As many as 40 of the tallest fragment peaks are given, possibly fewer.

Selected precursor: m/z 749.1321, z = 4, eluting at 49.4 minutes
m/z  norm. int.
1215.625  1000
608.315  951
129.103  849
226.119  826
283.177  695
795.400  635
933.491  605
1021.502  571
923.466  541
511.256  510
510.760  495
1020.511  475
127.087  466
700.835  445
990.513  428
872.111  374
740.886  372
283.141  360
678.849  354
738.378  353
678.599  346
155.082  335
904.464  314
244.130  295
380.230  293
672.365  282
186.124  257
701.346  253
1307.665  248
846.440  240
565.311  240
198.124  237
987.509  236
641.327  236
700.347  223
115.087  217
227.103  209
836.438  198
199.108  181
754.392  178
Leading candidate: PQGPPQQGGN[Deamidated]RPQGPPPPGKPQGPPPQGDK
Confidence in the match: doubtful
Close rivals: PQGPPQ[Deamidated]QGGNRPQGPPPPGKPQGPPPQGDK, doubtful; PQGPPQQ[Deamidated]GGNRPQGPPPPGKPQGPPPQGDK, doubtful; PQGPPQQGGNRPQ[Deamidated]GPPPPGKPQGPPPQGDK, doubtful
The doubt is over which residue is modified.
Protein: Basic salivary proline-rich protein 1 (PRB1, P04280)
Observed mass: 2992.499 Da
Peak assignments under the best match: 641.33 (y6), 738.38 (y7), 795.40 (y8), 923.47 (y9), 1020.51 (y10), 510.76 (y10 2+), 754.39 (y23 3+), 1307.67 (y26 2+), 872.11 (y26 3+), 904.46 (y27 3+), 678.60 (y27 4+), 226.12 (b2), 283.14 (b3), 700.84 (b14 2+), 987.51 (b20 2+), 129.10 (y1-H2O), 244.13 (y2-H2O), 198.12 (a2), 283.18 (internal PGK), 380.23 (internal PPGK), 565.31 (internal PGKPQG), 511.26 (y10 2+ M+1), 678.85 (y27 4+ M+1)

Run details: Sample organism: Homo sapiens. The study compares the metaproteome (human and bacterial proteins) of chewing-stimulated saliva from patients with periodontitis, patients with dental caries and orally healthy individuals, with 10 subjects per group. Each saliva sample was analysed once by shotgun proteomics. Proteolytic enzyme: trypsin. Fragmentation method: HCD.